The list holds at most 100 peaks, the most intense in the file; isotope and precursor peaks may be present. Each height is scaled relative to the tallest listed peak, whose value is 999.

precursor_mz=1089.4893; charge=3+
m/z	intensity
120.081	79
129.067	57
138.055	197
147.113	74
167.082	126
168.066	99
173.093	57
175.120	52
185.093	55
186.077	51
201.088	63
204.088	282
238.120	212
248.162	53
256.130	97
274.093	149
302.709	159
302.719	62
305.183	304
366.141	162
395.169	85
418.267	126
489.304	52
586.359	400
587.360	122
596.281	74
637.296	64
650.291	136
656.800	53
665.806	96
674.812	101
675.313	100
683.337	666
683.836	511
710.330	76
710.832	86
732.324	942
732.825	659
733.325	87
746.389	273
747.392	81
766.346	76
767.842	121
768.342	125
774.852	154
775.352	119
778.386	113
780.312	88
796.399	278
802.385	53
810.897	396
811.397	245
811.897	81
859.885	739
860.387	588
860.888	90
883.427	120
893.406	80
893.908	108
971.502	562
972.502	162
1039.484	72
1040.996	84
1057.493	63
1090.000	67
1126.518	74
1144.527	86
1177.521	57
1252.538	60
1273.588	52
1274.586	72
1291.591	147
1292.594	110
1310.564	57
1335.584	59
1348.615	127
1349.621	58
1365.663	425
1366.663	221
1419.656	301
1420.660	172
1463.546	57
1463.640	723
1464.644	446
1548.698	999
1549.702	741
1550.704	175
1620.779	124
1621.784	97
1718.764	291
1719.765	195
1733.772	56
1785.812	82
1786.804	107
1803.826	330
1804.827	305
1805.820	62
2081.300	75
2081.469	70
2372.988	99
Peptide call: AATQSHSISSSSFGAEPSAPGGGGS[+79.9663]PGAC[+57.0215]PALGTK
Est. probability: 99%
Mods: phosphorylation on S25 and carbamidomethylation on C29
Elemental formula: C132H209N40O53PS
Calculated monoisotopic mass: 3265.4347 Da
Error: +3.5 ppm
Explained intensity: 88%
Cleavages seen: 20 of 34
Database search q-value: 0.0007
Source protein: Reticulon-3 (RTN3, O95197)
Protein positions: 6-40
Specificity: one end was not made by the enzyme
Peak labels: 1548.698 = b(16), 732.324 = y(16)^2, 1549.702 = b(16) isotope, 859.885 = y(19)^2, 1463.640 = y(16), 683.337 = y(16)-98^2, 732.825 = y(16)^2 isotope, 860.387 = y(19)^2 isotope, 971.502 = y(10), 683.836 = y(16)-98^2 isotope, 1464.644 = y(16) isotope, 1365.663 = y(16)-98, 586.359 = y(6), 810.897 = y(19)-98^2, 1803.826 = b(19), 1804.827 = b(19) isotope, 305.183 = y(3), 1419.656 = b(15), 1718.764 = y(19), 796.399 = b(8), 746.389 = y(7), 811.397 = y(19)-98^2 isotope, 1366.663 = y(16)-98 isotope, 238.120 = int PSA-18, 1719.765 = y(19) isotope, 1550.704 = b(16) 2nd isotope, 1420.660 = b(15) isotope, 972.502 = y(10) isotope, 774.852 = b(16)^2, 1291.591 = b(13), 1348.615 = b(14), 418.267 = y(4), 167.082 = int PS-18, 768.342 = y(17)^2 isotope, 1620.779 = y(19)-98, 587.360 = y(6) isotope, 767.842 = y(17)^2, 883.427 = b(9), 775.352 = b(16)^2 isotope, 778.386 = b(8)-18, 1292.594 = b(13) isotope, 893.908 = b(19)-17^2, 1786.804 = b(19)-17, 674.812 = b(14)^2, 675.313 = b(14)^2 isotope, 1621.784 = y(19)-98 isotope, 256.130 = int PSA, 665.806 = b(14)-18^2, 860.888 = y(19)^2 2nd isotope, 733.325 = y(16)^2 2nd isotope, 710.832 = b(15)^2 isotope, 1144.527 = b(12), 1785.812 = b(19)-18, 747.392 = y(7) isotope, 811.897 = y(19)-98^2 2nd isotope, 893.406 = b(19)-18^2, 120.081 = imm F, 766.346 = b(16)-17^2, 710.330 = b(15)^2, 147.113 = y(1), 596.281 = b(6), 1126.518 = b(12)-18, 1039.484 = b(11)-18, 1274.586 = b(13)-18 isotope, 637.296 = b(13)-18^2, 201.088 = int AE, 1057.493 = b(11), 1805.820 = b(19) 2nd isotope, 1252.538 = y(13), 1349.621 = b(14) isotope, 129.067 = int GA, 173.093 = int AT, 1177.521 = y(12)-18, 185.093 = int PS, 248.162 = y(2), 1273.588 = b(13)-18, 489.304 = y(5)

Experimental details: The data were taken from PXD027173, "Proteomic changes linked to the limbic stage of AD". The sample analysed here came from Homo sapiens. Postmortem brain regions affected in the limbic stage of Alzheimer's disease (Braak III-IV) were compared with control brains by global proteomics, acetylation stoichiometry and phosphoproteomics. The regions are total hippocampus, CA1, entorhinal cortex and perirhinal cortex. Only 7 runs are deposited here, all from Alzheimer's disease tissue, mostly phosphoproteome runs. Experimental condition: material: brain tissue, perirhinal cortex; clinical group: Alzheimer's disease (Braak stage III-IV); extract: Fe(III)-IMAC phosphopeptide enrichment. Enzymatic digestion was performed using trypsin. Acquisition: HCD on Q Exactive HF.